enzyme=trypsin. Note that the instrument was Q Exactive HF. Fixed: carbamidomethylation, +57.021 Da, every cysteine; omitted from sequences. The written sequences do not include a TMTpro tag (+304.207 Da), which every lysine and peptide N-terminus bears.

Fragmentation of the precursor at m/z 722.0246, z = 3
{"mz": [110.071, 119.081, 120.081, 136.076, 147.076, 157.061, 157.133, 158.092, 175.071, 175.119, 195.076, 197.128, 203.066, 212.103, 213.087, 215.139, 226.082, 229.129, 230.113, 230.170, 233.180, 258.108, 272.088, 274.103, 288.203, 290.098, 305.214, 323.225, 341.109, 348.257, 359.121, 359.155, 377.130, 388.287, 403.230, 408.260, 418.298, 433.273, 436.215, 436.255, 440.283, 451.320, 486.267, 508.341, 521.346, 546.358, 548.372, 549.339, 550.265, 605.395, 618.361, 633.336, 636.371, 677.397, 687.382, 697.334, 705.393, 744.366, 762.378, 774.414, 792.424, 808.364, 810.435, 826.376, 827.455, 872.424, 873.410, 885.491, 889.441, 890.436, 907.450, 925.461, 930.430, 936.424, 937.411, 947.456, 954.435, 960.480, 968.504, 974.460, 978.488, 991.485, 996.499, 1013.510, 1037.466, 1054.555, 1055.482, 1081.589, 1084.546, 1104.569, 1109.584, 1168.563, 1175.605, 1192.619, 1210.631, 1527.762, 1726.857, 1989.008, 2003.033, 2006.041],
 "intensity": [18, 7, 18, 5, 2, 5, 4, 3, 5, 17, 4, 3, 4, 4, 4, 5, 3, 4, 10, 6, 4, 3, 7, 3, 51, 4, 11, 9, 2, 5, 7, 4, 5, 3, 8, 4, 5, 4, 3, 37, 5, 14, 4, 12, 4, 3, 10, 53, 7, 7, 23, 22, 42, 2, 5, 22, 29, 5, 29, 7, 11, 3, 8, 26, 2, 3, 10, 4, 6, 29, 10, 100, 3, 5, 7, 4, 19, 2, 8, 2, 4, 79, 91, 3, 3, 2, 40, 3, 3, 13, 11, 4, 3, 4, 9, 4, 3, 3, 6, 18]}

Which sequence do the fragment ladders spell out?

The neutral mass of the precursor (m/z 722.0246, 3+) is 2163.052 Da.

y ladder (C-terminus first), start = water + proton (19.018):
y1 175.119: +156.101 = R
y2 288.203: +113.084 = L/I
y3 403.230: +115.027 = D
y4 550.265: +147.035 = M(+15.99)
y5 697.334: +147.069 = F
y6 826.376: +129.042 = E
y7 954.435: +128.059 = Q
y8 1055.482: +101.047 = T
y9 1168.563: +113.081 = L/I
From the last y ion to the intact peptide (MH+): 995.50 = a gap, not read here

b ions read from the N-terminal end; the starting point is a proton (1.007):
b1 436.255: +435.248 = M with the terminal +304.21
b2 549.339: +113.084 = L/I
b3 636.371: +87.032 = S
b5 810.435: +174.064 = a mass that would fit S + S
b6 925.461: +115.026 = D
b7 996.499: +71.038 = A
b8 1109.584: +113.085 = L/I
b9 1210.631: +101.047 = T

Combined: MLS[174.064 Da]DALTQEFM[Oxidation]DLR. These steps give only the mass of each gap. Each L may be isoleucine.

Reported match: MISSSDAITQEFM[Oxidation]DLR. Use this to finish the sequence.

SS accounts for the 174.064 gap (calc. 174.064).
The whole peptide comes to 2163.051 Da, against 2163.052 measured.

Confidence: 99%
Peak identities:
imm F 120.081
int(SS-CO) 147.076
int(SS-H2O) 157.061
y(1)-NH3 158.092
int(SS) 175.071
y(1) 175.119
int(IT-H2O) 197.128
int(SD) 203.066
int(TQ-H2O) 212.103
int(IT) 215.139
int(TQ) 230.113
int(QE) 258.108
int(SSD-H2O) 272.088
int(SDA) 274.103
y(2) 288.203
int(SSD) 290.098
cleaved tag 305.214
int(TQE) 359.155
int(SSSD) 377.130
y(3) 403.230
a(1) 408.260
b(1) 436.255
y(4)-CH4SO 486.267
a(2) 521.346
b(2) 549.339
y(4) 550.265
b(3)-H2O 618.361
y(5)-CH4SO 633.336
b(3) 636.371
y(5) 697.334
b(4)-H2O 705.393
y(6)-CH4SO 762.378
b(5)-H2O 792.424
y(14)(2+) 808.364
b(5) 810.435
y(6) 826.376
y(7)-CH4SO 890.436
b(6)-H2O 907.450
b(6) 925.461
y(7)-H2O 936.424
y(7)-NH3 937.411
y(7) 954.435
a(7) 968.504
b(7)-H2O 978.488
y(8)-CH4SO 991.485
b(7) 996.499
y(8)-H2O 1037.466
y(8) 1055.482
a(8) 1081.589
y(9)-CH4SO 1104.569
b(8) 1109.584
y(9) 1168.563
y(10)-CH4SO 1175.605
b(9)-H2O 1192.619
b(9) 1210.631